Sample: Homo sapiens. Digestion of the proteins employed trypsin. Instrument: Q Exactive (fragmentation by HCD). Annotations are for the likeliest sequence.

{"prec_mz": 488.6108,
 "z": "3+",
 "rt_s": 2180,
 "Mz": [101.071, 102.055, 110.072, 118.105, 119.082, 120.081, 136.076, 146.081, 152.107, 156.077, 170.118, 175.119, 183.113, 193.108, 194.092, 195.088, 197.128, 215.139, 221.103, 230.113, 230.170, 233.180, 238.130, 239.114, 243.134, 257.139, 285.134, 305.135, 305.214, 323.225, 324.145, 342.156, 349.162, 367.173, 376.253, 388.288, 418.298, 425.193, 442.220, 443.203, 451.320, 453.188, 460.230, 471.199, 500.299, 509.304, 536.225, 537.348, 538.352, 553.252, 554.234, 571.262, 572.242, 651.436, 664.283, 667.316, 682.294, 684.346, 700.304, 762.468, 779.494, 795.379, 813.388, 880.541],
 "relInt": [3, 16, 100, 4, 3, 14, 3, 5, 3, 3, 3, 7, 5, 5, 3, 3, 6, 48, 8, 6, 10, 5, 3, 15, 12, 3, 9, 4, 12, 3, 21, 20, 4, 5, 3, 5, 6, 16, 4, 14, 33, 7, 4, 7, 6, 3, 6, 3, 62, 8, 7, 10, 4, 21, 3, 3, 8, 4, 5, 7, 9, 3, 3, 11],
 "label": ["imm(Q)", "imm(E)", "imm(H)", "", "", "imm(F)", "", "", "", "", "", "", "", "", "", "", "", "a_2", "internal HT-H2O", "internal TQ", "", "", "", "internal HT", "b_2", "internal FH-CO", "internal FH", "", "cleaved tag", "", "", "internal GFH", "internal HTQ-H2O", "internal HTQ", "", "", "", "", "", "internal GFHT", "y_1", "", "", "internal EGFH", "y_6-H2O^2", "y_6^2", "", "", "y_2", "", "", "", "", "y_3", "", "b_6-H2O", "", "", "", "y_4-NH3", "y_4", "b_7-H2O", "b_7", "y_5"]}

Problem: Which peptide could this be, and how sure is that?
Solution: LEGFHTQISK(+304.21), probability 0.99